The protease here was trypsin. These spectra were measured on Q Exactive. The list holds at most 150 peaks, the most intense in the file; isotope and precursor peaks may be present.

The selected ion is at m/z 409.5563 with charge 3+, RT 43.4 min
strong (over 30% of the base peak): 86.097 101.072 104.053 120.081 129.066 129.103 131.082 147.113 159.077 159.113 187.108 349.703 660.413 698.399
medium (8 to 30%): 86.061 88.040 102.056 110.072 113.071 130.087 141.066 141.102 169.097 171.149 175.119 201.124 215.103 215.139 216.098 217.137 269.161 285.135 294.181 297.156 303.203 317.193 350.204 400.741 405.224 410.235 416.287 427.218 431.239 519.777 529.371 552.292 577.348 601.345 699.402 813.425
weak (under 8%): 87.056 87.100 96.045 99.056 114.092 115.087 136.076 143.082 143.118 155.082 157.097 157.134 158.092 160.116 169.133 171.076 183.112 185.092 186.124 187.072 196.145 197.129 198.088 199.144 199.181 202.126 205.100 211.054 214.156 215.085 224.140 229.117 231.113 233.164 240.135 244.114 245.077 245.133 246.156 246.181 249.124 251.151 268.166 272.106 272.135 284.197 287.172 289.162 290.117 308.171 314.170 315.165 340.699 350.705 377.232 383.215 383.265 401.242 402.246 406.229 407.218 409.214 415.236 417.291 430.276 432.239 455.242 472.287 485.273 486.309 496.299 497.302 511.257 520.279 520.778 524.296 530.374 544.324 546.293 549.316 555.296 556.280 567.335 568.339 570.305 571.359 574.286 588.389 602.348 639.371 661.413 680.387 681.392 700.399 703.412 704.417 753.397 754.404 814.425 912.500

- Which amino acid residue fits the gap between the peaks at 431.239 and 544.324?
  Observed difference: 113.085. Matching residue: leucine or isoleucine (L/I). Residue mass: 113.084.

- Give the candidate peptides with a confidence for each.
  {"GASVVDPGLHFK": "99%"}

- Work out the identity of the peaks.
  86.10 [imm. L/I], 87.10 [imm. L/I 13C], 88.04 [imm. D], 101.07 [a2], 110.07 [imm. H], 120.08 [imm. F], 129.07 [b2], 129.10 [y1-H2O], 130.09 [y1-NH3], 147.11 [y1], 198.09 [b3-H2O], 216.10 [b3], 268.17 [int PGL], 287.17 [a4], 294.18 [y2], 297.16 [b4-H2O], 308.17 [int GLH], 314.17 [int VVD], 315.17 [b4], 349.70 [y6++], 350.20 [y6++ 13C], 350.71 [y6++ 13C2], 405.22 [int PGLH], 406.23 [int PGLH 13C], 407.22 [y7++], 431.24 [y3], 432.24 [y3 13C], 455.24 [int GLHF], 511.26 [b6-H2O], 544.32 [y4], 552.29 [int PGLHF], 601.35 [y5], 602.35 [y5 13C], 698.40 [y6], 699.40 [y6 13C], 700.40 [y6 13C2], 813.43 [y7], 814.43 [y7 13C], 912.50 [y8]